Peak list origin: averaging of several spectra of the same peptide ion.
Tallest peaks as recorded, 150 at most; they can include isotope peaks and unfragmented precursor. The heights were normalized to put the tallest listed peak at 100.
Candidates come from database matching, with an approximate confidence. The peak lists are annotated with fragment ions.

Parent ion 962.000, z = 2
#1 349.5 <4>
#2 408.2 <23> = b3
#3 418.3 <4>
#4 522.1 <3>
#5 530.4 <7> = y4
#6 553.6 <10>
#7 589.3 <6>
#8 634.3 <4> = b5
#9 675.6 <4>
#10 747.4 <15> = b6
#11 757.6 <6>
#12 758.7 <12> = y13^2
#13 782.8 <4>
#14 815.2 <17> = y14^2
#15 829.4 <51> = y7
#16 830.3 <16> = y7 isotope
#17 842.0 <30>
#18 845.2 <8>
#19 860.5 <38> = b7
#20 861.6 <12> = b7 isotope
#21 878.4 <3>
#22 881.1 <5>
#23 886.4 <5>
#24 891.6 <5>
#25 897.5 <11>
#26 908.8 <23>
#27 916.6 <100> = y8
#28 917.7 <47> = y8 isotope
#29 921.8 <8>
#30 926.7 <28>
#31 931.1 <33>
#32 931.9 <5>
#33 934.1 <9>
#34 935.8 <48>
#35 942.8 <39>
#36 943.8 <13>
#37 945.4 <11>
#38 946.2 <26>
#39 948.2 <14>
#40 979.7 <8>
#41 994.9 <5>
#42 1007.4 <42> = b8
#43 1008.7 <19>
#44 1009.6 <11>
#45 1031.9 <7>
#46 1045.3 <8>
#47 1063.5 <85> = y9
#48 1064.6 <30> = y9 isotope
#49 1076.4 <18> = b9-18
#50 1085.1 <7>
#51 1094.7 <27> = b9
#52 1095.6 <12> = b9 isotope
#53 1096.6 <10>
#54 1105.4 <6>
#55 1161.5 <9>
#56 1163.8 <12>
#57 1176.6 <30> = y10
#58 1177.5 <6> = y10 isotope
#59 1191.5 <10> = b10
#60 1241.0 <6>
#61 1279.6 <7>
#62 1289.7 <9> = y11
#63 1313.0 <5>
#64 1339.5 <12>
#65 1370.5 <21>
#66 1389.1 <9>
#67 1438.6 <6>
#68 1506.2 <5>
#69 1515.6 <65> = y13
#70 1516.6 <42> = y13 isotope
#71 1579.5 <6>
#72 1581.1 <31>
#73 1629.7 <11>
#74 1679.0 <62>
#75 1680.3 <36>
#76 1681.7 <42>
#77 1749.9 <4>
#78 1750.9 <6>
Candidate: FM(ox)IPELLFSPSDIEIR
Probability: 99%
Alternative assignments: none
Monoisotopic mass: 1921.9859 Da; Backbone bonds with an ion: 9 of 15

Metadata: The biological source of the sample is Schizosaccharomyces pombe. Spectra were acquired by CID fragmentation. Expect fragment mass errors of up to 0.5 m/z.